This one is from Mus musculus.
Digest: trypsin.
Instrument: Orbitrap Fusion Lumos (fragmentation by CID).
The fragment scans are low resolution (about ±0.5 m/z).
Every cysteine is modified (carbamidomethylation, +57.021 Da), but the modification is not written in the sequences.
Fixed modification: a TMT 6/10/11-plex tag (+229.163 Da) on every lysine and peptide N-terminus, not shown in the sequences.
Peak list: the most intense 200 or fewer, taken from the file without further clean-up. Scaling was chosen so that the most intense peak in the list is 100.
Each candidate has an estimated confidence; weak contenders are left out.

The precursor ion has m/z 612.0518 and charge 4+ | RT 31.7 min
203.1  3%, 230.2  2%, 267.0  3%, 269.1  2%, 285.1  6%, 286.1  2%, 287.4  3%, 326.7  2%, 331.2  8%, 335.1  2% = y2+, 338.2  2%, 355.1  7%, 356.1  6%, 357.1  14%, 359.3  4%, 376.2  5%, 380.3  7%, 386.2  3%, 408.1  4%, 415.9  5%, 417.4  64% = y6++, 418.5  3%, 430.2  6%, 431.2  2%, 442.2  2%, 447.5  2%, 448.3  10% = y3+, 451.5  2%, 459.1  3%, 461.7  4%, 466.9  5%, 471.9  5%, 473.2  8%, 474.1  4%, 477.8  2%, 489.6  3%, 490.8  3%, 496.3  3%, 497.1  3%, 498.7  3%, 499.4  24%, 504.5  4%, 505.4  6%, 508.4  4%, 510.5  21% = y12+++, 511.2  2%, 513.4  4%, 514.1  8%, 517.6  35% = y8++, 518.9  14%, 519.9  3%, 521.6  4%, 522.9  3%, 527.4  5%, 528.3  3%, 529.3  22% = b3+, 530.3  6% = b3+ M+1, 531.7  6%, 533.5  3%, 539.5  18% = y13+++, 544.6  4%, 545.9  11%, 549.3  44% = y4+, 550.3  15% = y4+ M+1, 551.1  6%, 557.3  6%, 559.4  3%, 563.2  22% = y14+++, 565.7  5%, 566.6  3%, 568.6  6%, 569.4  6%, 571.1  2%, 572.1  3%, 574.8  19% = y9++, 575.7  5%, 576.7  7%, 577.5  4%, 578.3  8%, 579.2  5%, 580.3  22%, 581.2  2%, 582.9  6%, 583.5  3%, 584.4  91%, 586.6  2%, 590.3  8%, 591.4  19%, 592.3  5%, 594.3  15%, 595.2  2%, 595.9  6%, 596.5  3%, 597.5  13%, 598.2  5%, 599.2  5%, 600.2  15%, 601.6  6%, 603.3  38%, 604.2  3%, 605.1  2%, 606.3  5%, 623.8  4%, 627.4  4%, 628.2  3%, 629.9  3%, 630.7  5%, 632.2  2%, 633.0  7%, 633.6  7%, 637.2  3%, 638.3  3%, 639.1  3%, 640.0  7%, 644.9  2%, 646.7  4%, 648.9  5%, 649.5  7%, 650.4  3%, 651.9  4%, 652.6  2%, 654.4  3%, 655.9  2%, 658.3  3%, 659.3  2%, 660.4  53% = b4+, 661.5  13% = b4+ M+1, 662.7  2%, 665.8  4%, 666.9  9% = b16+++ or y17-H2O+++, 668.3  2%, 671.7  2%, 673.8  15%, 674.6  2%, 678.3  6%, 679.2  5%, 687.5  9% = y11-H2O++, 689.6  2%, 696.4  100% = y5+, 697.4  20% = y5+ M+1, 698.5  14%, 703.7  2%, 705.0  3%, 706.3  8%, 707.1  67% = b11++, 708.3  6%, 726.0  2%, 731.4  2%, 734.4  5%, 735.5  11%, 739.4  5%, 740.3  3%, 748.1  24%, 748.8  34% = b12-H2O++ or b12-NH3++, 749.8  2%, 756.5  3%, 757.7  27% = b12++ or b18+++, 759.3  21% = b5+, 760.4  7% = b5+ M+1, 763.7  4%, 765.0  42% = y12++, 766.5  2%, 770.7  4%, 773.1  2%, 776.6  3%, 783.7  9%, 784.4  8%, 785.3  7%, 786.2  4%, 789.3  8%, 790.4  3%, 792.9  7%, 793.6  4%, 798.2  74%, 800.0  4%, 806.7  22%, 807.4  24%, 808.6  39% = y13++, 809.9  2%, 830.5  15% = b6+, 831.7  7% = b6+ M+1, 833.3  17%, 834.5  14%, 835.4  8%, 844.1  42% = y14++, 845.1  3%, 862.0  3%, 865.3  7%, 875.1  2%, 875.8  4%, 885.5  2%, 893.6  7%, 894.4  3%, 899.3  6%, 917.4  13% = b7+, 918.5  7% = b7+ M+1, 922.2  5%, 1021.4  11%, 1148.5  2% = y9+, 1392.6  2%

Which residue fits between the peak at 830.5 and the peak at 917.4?
With a residue mass of 87.0, serine (S) matches the gap of 86.9.

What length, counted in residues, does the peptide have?
19 residues long.

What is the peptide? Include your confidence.
AEVMVASHNEDTVHFTLCR
Probability: 0.99

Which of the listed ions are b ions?
b3, b4, b5, b6, b7 and b11.

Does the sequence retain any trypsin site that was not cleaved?
There are none.

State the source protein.
Proline dehydrogenase 1, mitochondrial (Prodh, Q9WU79), residues 490 to 508.